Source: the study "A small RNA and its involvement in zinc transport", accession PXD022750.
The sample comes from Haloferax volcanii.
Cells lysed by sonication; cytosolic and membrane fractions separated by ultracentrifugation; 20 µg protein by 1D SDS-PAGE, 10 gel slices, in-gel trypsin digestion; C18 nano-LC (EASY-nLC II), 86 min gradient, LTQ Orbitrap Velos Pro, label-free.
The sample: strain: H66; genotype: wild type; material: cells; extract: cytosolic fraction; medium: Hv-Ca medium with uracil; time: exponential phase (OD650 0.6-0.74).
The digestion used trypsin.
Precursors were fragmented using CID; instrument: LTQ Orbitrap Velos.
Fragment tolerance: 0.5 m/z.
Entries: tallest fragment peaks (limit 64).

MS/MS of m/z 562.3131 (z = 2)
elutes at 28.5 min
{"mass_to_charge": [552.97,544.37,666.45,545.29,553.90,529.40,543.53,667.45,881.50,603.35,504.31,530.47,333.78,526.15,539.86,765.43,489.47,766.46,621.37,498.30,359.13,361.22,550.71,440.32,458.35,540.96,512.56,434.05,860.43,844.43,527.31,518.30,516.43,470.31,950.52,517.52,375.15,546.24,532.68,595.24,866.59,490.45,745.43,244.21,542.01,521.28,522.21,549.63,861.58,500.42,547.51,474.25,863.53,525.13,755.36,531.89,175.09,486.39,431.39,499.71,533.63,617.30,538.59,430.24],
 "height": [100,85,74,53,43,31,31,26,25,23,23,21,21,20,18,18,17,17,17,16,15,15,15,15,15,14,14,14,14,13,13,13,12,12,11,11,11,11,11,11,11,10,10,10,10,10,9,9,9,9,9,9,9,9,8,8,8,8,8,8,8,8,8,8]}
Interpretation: GAETVHALVAR, secure
PTMs: none; Molecular formula: C48H82N16O15; Monoisotopic mass: 1122.6146 Da; Share of listed intensity explained: 33%; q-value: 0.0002; Neutral mass: 1122.612 Da
Fragment assignments: 175.09: y1; 529.40: y5; 666.45: y6; 765.43: y7; 866.59: y8; 434.05: y8(2+); 359.13: b4; 595.24: b6; 860.43: b9-18; 333.78: y6(2+) or b7(2+); 440.32: y4-18 or b5-18; 458.35: y4 or b5; 552.97: parent-18(2+); 667.45: y6 iso1; 861.58: b9-18 iso1